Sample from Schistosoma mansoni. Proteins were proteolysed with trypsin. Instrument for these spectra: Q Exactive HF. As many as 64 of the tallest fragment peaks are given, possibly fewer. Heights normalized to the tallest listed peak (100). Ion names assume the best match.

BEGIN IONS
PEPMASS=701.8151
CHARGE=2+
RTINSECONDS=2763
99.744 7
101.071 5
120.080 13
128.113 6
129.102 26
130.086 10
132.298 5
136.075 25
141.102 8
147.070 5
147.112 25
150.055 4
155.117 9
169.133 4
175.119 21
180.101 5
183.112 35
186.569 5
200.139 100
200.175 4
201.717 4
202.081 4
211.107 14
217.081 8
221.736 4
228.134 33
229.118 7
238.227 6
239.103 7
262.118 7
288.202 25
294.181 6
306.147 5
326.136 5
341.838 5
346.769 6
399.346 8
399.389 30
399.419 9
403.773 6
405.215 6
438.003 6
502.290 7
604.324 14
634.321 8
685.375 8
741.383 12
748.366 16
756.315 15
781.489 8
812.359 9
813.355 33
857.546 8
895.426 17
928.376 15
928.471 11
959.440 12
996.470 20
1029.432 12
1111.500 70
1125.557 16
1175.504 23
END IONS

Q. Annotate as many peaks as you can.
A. {"y1 +K": 147.112, "y2 +F": 294.181, "y6": 812.359, "y9 +DTF": 1175.504, "b2 +NL": 228.134, "y1-H2O": 129.102, "y1-NH3": 130.086, "y3-NH3": 405.215, "y5-CH4SO": 634.321, "y6-CH4SO": 748.366, "y7-CH4SO": 895.426, "y9-CH4SO": 1111.500, "b2-NH3": 211.107, "b3-NH3": 326.136, "a2": 200.139, "Imm-Q": 101.071, "Imm-F": 120.080}

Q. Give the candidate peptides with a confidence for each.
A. NLDTFNM[Oxidation]EQFK, secure, 99%